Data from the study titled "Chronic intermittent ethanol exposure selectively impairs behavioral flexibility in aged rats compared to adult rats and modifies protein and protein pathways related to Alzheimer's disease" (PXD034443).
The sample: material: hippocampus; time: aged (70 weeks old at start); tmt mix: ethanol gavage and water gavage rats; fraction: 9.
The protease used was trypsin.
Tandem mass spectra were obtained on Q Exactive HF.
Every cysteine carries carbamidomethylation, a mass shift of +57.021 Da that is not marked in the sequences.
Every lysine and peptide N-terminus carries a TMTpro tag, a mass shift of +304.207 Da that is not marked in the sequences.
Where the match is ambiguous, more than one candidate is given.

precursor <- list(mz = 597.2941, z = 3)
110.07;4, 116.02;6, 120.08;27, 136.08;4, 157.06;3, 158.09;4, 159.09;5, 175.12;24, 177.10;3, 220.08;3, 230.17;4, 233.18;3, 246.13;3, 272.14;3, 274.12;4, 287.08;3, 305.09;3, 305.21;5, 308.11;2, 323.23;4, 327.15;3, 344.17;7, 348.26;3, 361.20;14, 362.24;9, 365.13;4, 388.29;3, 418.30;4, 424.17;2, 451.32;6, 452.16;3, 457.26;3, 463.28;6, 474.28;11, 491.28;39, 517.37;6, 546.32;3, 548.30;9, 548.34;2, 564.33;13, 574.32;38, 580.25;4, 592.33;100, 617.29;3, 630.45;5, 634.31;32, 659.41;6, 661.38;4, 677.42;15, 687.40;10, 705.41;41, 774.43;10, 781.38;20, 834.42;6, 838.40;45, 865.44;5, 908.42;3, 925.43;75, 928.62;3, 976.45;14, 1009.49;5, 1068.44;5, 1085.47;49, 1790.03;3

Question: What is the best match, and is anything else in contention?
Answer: GETLCSGFCLWR (prob. 99%)

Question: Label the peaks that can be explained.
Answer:
* 592.33 = b3
* 925.43 = y7
* 1085.47 = y8
* 838.40 = y6
* 705.41 = b4
* 491.28 = b2
* 574.32 = b3-H2O
* 634.31 = y4
* 120.08 = imm. F
* 175.12 = y1
* 781.38 = y5
* 677.42 = a4
* 361.20 = y2
* 564.33 = a3
* 474.28 = y3
* 687.40 = b4-H2O
* 362.24 = b1
* 344.17 = y2-NH3
* 463.28 = a2
* 865.44 = b5
* 1009.49 = b7
* 159.09 = imm. W
* 305.21 = cleaved tag
* 1068.44 = y8-NH3
* 158.09 = y1-NH3
* 274.12 = LC internal
* 365.13 = GFC internal
* 246.13 = LC-CO internal
* 452.16 = CSGF internal
* 287.08 = CSG-H2O internal
* 617.29 = y4-NH3
* 305.09 = CSG internal
* 457.26 = y3-NH3
* 908.42 = y7-NH3
* 308.11 = FC internal